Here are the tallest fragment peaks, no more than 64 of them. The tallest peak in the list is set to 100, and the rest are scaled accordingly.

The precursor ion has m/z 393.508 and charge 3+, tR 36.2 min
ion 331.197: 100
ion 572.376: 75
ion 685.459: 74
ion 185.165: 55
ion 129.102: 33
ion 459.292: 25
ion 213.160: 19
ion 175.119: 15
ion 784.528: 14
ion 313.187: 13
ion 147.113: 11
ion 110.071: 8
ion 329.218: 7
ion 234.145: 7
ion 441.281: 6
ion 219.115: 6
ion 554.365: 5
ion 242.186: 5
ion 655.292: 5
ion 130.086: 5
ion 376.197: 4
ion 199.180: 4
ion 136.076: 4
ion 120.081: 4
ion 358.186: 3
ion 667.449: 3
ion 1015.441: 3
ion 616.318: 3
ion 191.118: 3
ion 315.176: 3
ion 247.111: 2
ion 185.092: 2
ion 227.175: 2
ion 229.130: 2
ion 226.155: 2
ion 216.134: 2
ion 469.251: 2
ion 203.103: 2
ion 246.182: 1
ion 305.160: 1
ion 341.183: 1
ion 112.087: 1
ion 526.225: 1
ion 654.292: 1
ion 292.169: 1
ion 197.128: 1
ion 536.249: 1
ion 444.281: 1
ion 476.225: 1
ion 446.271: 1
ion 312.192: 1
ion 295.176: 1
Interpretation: VM[+15.9949]DHFM[+15.9949]NPR
Confidence: fairly high
PTMs: oxidation on M2 and oxidation on M6
Explained intensity: 8%
Neutral mass: 1177.502 Da
Interpreted peaks: 110.07 = immonium H, 112.09 = immonium R-NH3, 120.08 = immonium F, 175.12 = y1, 219.12 = a2, 247.11 = b2, 469.25 = y4-CH4SO, 616.32 = y5-CH4SO, 1015.44 = y8-CH4SO

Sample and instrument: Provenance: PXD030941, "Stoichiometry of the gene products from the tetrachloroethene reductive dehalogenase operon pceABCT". The enzyme used for digestion was trypsin. Instrument for these spectra: Orbitrap Exploris 480.